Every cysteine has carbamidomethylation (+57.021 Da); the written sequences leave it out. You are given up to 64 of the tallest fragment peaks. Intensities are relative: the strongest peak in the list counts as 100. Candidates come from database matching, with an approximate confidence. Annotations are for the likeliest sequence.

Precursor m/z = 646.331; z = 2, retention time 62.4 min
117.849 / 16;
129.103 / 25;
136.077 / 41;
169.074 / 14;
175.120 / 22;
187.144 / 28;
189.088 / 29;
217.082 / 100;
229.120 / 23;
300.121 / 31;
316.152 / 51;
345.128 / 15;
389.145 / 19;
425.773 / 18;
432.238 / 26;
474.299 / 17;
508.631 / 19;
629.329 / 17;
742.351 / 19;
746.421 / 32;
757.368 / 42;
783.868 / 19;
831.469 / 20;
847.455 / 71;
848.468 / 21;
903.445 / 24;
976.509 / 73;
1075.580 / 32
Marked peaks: y1 175.12 | y4 474.30 | y7 746.42 | y8 847.46 | y9 976.51 | y10 1075.58 | b2 217.08 | b3 316.15 | a2 189.09 | internal EV 229.12
Proposed sequence: SEVETNGTSIVR
ID confidence: 0.99
Mods: none
Molecular formula: C52H90N16O22
Theoretical neutral mass: 1290.6416 Da
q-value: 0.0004
Protein match: Tricalbin-2 (TCB2, P48231)
Taxon: Saccharomyces cerevisiae
Order not fixed by the main ion series: S1-E2, N6-T8, S9-V11

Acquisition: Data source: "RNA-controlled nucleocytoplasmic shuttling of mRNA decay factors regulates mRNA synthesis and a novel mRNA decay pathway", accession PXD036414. In terms of species, the sample is from Saccharomyces cerevisiae. Sample details: treatment: anti-FLAG pull-down (bait Xrn1-FLAG); extract: SDS-PAGE in-gel tryptic digest. The digestion used trypsin. Instrument = Q Exactive; fragmentation = HCD.